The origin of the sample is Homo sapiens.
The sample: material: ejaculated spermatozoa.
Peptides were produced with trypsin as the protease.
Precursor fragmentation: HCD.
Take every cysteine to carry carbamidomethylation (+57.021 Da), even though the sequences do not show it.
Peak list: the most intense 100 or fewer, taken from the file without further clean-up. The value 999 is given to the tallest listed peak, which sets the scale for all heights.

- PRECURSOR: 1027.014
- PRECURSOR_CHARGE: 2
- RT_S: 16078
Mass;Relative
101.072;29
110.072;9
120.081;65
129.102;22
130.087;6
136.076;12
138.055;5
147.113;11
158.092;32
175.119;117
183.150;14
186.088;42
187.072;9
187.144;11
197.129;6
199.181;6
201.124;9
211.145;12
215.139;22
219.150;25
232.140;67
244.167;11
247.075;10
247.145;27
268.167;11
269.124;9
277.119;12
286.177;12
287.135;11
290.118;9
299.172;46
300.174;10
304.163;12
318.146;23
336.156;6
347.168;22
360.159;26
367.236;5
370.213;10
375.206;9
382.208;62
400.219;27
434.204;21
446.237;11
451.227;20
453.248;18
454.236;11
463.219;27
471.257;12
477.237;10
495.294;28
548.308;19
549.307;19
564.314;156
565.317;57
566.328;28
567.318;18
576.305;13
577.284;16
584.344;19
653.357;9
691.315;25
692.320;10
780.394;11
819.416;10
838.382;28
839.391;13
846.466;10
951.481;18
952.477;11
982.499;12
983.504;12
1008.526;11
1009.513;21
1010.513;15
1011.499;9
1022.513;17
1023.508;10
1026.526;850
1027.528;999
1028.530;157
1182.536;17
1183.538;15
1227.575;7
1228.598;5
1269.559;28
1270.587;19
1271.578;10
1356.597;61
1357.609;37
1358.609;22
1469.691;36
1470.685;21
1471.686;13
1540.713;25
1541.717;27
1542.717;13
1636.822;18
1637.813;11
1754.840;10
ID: NAITIALSSCALFNMVDGR
Confidence: 0.99
Calculated mass: 2052.0132 Da
Bonds covered: 17 of 18
Source protein: Cytosolic 5'-nucleotidase 1B (NT5C1B, Q96P26)
Residues: 306-324
Organism: Homo sapiens
Annotated peaks: 120.08 imm. F, 158.09 a2, 175.12 y1, 186.09 b2, 187.14 int. IT-CO, 197.13 int. IT-H2O, 201.12 int. LS, 215.14 int. IT, 232.14 y2, 268.17 int. AIT-H2O, 286.18 int. AIT, 299.17 b3, 300.17 b3 isotope, 347.17 y3, 375.21 int. LFN, 382.21 b4-H2O, 400.22 b4, 446.24 y4, 495.29 b5-H2O, 566.33 b6-H2O, 567.32 b6-NH3, 577.28 y5, 584.34 b6, 691.32 y6, 692.32 y6 isotope, 838.38 y7, 839.39 y7 isotope, 951.48 y8, 952.48 y8 isotope, 1022.51 y9, 1023.51 y9 isotope, 1182.54 y10, 1183.54 y10 isotope, 1269.56 y11, 1356.60 y12, 1357.61 y12 isotope, 1358.61 y12 2nd isotope, 1469.69 y13, 1470.69 y13 isotope, 1471.69 y13 2nd isotope, 1540.71 y14, 1541.72 y14 isotope, 1542.72 y14 2nd isotope, 1754.84 y16